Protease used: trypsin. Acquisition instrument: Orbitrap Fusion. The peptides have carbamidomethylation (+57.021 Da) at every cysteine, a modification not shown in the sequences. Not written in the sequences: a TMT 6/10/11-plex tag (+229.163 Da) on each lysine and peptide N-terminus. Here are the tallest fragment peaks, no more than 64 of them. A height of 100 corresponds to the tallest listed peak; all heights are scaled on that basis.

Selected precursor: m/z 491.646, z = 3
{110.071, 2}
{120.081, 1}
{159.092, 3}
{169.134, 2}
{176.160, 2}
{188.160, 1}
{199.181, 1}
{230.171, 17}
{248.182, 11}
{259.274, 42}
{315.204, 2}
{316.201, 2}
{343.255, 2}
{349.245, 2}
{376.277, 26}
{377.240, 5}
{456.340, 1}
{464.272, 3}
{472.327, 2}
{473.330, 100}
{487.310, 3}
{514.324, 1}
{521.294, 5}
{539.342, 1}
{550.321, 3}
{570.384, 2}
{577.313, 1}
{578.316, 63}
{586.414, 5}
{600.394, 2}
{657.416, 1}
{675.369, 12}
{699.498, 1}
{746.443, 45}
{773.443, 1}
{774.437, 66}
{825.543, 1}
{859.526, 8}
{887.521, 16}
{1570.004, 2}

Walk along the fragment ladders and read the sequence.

In neutral form, the 3+ precursor at m/z 491.646 has a mass of 1471.916 Da.

y series, read from the C-terminus, starting from water plus a proton (19.018):
y1 376.277: +357.259 = K(+229.16)
y2 473.330: +97.053 = P
y3 586.414: +113.084 = L/I
y4 699.498: +113.084 = L/I
From the last y ion to the whole peptide (MH+): 773.43 = an unresolved gap

The b-ion series, read from the N-terminus, with a start of 1.007 (one proton):
b1 377.240: +376.233 = F with the terminal +229.16
b2 464.272: +87.032 = S
b3 521.294: +57.022 = G
b4 578.316: +57.022 = G
b5 675.369: +97.053 = P
b6 774.437: +99.068 = V
b7 887.521: +113.084 = L/I
Last b ion to MH+ minus water: 567.39 = an unresolved gap

The matching peptide is FSGGPVIIPK; 1471.917 Da is its calculated mass. The mass differences alone cannot distinguish L from I.

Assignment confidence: near certain
Interpreted peaks: 120.08 is imm F | 230.17 is whole tag | 349.25 is a1 | 376.28 is y1 | 377.24 is b1 | 464.27 is b2 | 473.33 is y2 | 521.29 is b3 | 550.32 is a4 | 578.32 is b4 | 586.41 is y3 | 675.37 is b5 | 699.50 is y4 | 746.44 is a6 | 774.44 is b6 | 859.53 is a7 | 887.52 is b7